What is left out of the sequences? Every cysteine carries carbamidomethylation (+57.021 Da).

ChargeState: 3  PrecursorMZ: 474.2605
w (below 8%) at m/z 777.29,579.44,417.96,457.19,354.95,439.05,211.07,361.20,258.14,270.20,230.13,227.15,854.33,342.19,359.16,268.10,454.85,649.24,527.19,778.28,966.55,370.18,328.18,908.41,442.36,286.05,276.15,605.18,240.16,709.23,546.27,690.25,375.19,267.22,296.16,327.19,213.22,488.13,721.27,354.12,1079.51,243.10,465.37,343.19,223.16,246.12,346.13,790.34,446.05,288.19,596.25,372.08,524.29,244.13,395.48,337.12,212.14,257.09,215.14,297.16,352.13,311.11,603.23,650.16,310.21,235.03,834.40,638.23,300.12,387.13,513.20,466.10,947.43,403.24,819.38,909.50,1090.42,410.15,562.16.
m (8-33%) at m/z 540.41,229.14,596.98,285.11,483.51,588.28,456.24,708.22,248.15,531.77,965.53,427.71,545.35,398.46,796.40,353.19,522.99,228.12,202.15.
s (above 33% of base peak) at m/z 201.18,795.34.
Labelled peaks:
y6: 588.28
y8: 834.40
y12 2+: 596.98
b2: 229.14
b5: 488.13
a2: 201.18
Top hit: DITGTVFVEGAIAK
Confidence: weak, 55%
Runners-up: KRLEGAM[Oxidation]PVFEK, very weak, 5%; other, weak, 40%

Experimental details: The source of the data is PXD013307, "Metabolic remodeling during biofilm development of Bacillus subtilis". The sample was prepared from Bacillus subtilis subsp. subtilis NCIB 3610 = ATCC 6051 = DSM 10. Recorded for this sample: strain: NCIB 3610; material: pellicle biofilm cells; time: 28 h. Digested with trypsin. Fragmentation type: HCD. Fragment masses are of low resolution, good to about 0.5 m/z.